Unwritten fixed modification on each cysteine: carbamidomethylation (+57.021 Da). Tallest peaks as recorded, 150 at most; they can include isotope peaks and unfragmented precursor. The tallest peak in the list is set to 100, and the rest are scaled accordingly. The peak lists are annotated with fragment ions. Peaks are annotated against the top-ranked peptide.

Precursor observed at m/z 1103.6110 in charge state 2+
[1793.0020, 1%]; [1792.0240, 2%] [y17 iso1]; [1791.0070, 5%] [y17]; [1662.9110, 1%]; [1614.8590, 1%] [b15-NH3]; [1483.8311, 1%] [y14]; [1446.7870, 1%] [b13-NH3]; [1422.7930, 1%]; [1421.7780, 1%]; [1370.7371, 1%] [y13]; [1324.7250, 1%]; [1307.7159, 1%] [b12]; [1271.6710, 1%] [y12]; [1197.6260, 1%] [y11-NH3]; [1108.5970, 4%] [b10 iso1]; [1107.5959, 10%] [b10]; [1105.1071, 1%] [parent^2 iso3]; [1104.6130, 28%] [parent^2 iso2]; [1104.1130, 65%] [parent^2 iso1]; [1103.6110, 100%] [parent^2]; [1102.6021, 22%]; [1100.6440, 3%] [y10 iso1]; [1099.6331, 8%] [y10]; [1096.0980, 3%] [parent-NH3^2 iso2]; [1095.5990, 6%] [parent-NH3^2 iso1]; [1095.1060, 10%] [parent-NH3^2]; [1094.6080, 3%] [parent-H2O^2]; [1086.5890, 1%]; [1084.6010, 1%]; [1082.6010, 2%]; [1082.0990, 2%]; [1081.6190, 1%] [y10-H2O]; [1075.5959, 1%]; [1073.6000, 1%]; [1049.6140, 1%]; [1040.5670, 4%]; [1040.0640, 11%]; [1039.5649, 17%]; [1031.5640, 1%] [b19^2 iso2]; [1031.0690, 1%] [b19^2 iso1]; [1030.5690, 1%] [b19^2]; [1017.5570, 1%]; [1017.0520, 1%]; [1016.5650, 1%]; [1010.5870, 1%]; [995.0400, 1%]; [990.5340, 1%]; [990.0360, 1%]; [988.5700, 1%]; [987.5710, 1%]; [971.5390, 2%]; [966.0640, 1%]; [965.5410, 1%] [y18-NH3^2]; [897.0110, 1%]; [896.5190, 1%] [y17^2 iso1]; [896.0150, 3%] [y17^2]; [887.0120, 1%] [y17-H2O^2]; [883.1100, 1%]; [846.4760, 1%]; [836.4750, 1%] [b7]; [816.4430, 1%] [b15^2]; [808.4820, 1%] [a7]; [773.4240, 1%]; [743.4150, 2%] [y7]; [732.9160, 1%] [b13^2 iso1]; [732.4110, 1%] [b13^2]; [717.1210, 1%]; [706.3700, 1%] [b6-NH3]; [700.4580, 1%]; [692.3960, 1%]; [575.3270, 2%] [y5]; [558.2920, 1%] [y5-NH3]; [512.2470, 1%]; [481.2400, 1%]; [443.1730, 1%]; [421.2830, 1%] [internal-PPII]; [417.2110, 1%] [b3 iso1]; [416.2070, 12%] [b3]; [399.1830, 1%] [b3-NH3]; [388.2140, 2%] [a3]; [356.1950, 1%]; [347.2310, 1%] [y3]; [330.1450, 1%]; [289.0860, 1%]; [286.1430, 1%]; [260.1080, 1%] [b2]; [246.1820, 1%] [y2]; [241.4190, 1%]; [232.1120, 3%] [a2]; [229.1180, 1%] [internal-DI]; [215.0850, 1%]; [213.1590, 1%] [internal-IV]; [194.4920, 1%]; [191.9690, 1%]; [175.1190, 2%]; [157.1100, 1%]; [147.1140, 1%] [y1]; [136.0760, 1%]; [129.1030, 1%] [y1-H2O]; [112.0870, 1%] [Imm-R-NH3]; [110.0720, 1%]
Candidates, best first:
1. CVRPPIIVGDISRPAPMTVK, 0.99
Theoretical neutral mass: 2205.2126 Da | Precursor mass error: -2.3 ppm | Explained intensity: 78% | Bonds covered: 12 of 19 | Protein: 5-methyltetrahydropteroyltriglutamate--homocysteine S-methyltransferase (met-8, Q1K5P6) | Organism: Neurospora crassa | Order not shown by the fragments: C1-V2, P4-I6, G9-D10, I11-S12, P14-A15, P16-M17

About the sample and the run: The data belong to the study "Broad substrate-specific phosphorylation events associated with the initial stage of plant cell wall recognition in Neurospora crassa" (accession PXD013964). The sample analysed here came from Neurospora crassa. Recorded for this sample: strain: FGSC 2489; genotype: wild type; medium: Vogel's salts, pre-grown on 2% sucrose; treatment: glucomannodextrins; dose: 2 mM; time: 2 minute. enzyme=trypsin. Measured on Q Exactive.